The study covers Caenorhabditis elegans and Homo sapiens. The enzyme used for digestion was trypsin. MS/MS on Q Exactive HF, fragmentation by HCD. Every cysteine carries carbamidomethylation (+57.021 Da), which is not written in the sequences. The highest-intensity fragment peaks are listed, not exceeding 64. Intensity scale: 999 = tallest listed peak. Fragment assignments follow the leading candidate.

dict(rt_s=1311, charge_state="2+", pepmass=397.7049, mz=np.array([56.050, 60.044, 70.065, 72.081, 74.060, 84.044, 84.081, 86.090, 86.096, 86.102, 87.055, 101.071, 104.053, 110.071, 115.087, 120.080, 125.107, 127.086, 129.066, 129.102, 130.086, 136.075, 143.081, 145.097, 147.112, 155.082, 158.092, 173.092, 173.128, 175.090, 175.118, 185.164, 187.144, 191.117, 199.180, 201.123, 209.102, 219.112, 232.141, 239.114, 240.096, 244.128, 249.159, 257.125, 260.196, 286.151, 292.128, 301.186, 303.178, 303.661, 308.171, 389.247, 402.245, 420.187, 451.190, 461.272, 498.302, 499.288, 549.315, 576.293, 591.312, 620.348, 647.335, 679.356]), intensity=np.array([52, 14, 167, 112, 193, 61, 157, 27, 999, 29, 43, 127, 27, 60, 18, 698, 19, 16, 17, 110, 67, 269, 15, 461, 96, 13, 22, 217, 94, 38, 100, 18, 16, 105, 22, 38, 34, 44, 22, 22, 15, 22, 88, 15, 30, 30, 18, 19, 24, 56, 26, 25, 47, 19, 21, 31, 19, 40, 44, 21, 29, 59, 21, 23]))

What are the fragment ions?
- immonium S, 60.044
- immonium K-NH3, 84.081
- immonium L/I, 86.096
- immonium N, 87.055
- immonium F, 120.080
- y_1-H2O, 129.102
- y_1-NH3, 130.086
- y_1, 147.112
- a_2, 191.117
- b_2, 219.112
- y_2, 260.196
- y_4, 461.272
- y_5, 576.293
- y_6, 647.335

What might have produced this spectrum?
FADSNLK (prob. 95%)
Probably co-isolated: TAAFVQR/2 at m/z 396.72, with b_2 173.092, y_1 175.118, b_3 244.128, y_2 303.178, y_3 402.245, y_4 549.315, y_5 620.348